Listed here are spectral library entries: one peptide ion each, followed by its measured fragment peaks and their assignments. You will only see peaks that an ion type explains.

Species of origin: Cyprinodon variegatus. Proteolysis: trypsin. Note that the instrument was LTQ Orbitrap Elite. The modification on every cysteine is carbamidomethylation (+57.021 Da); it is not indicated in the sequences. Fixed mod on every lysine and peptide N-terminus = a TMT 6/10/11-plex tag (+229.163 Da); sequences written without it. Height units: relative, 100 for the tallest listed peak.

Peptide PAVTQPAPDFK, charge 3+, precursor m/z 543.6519
101.071 [20%] (immonium Q), 230.170 [100%] (intact tag),
376.276 [41%] (y1), 398.260 [73%] (b2),
497.328 [72%] (b3), 523.343 [43%] (y2),
580.366 [36%] (b4-H2O), 598.374 [49%] (b4),
638.369 [26%] (y3), 698.437 [16%] (a5),
708.423 [9%] (b5-H2O), 726.435 [62%] (b5),
735.425 [77%] (y4)
Confidence in the match: 0.99

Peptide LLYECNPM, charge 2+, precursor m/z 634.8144
102.055 [8%] (immonium E), 133.043 [19%] (immonium C(cam)),
136.076 [28%] (immonium Y), 230.170 [50%] (intact tag),
247.111 [90%] (y2), 275.081 [5%] (CN internal),
277.154 [4%] (LY internal), 315.259 [33%] (a1),
343.254 [65%] (b1), 428.342 [16%] (a2),
456.338 [100%] (b2), 591.406 [17%] (a3),
619.402 [65%] (b3), 720.452 [23%] (a4),
748.443 [53%] (b4), 880.480 [22%] (a5),
908.472 [13%] (b5), 994.517 [5%] (a6),
1022.511 [7%] (b6)
Confidence in the match: 0.98

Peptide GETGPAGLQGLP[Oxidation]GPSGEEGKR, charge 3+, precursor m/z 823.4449
101.071 [5%] (immonium Q), 171.077 [2%] (P[Oxidation]G internal),
175.119 [6%] (y1), 186.087 [5%] (QG internal),
226.118 [2%] (GPA internal), 230.170 [12%] (intact tag),
242.149 [2%] (LQ internal), 287.192 [3%] (b1),
299.172 [4%] (GLQ internal), 359.724 [2%] (y4 2+),
388.240 [5%] (a2), 416.234 [8%] (b2),
489.287 [4%] (a3), 517.282 [6%] (b3),
541.224 [2%] (P[Oxidation]GPSGE internal), 556.293 [2%] (b4-H2O),
574.303 [27%] (b4), 589.399 [9%] (y3),
671.359 [13%] (b5), 701.413 [2%] (y4-NH3),
714.399 [8%] (a6), 718.439 [3%] (y4),
742.393 [21%] (b6), 771.420 [3%] (a7),
799.415 [60%] (b7), 884.505 [9%] (a8),
904.505 [2%] (y6), 912.498 [18%] (b8),
1040.556 [10%] (b9), 1071.561 [5%] (y8-NH3),
1088.591 [14%] (y8), 1097.578 [20%] (b10),
1128.589 [3%] (y9-NH3), 1145.608 [16%] (y9),
1182.661 [4%] (a11), 1210.666 [2%] (b11),
1241.635 [16%] (y10-NH3), 1258.658 [100%] (y10),
1371.739 [2%] (y11), 1428.768 [9%] (y12),
1539.785 [2%] (y13-NH3), 1556.823 [2%] (y13),
1726.918 [2%] (y15), 2468.310 [3%] (precursor)
Confidence in the match: 0.90

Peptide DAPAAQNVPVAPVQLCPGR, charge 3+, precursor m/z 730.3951
101.071 [12%] (immonium Q), 158.092 [11%] (y1-NH3),
175.119 [22%] (y1), 230.170 [79%] (intact tag),
268.166 [17%] (PVA internal), 325.187 [20%] (PVQ internal),
388.240 [10%] (a2), 416.234 [27%] (b2),
438.272 [9%] (PVQL internal), 513.286 [9%] (b3),
556.328 [13%] (a4), 584.324 [91%] (b4),
627.367 [14%] (a5), 655.360 [65%] (b5),
783.417 [32%] (b6), 897.460 [27%] (b7),
926.488 [28%] (y8), 997.524 [14%] (y9),
1193.641 [100%] (y11)
Confidence in the match: 0.99